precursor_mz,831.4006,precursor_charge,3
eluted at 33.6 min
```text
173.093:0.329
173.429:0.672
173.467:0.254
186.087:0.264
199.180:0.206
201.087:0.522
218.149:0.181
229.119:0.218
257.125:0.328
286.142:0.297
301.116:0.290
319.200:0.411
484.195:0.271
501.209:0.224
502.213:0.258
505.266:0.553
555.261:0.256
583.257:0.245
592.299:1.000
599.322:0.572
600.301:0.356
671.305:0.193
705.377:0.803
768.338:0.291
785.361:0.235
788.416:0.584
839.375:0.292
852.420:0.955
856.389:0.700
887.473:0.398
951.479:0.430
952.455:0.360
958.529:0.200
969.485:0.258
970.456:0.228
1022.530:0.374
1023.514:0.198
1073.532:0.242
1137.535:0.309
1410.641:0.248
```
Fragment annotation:
218.149	y2
319.200	y3
505.266	y5
592.299	y6
705.377	y7
852.420	y8
951.479	y9
1022.530	y10
1137.535	y11
1410.641	y14
201.087	b2
671.305	b7
785.361	b8
856.389	b9
969.485	b10
788.416	y8-CH4SO
958.529	y10-CH4SO
839.375	b9-NH3
952.455	b10-NH3
173.093	a2
186.087	internal-AN
229.119	internal-LD
257.125	internal-ANA
286.142	internal-DVA
301.116	internal-AND
Putative peptide: AEANDVANAILDGTDAVM[Oxidation]LSGETAK
Probability: 50%
Close rivals: AEANDVANAIIDGTDAVM[Oxidation]LSGETAK [50%]
I/L variants: identical fragment masses.

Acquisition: The origin of the sample is Fusobacterium nucleatum subsp. nucleatum ATCC 23726. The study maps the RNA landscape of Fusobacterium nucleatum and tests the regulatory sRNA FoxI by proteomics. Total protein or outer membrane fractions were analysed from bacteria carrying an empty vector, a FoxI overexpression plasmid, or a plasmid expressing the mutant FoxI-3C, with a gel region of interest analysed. Digestion was done with trypsin. Which instrument and fragmentation? Orbitrap Fusion and HCD.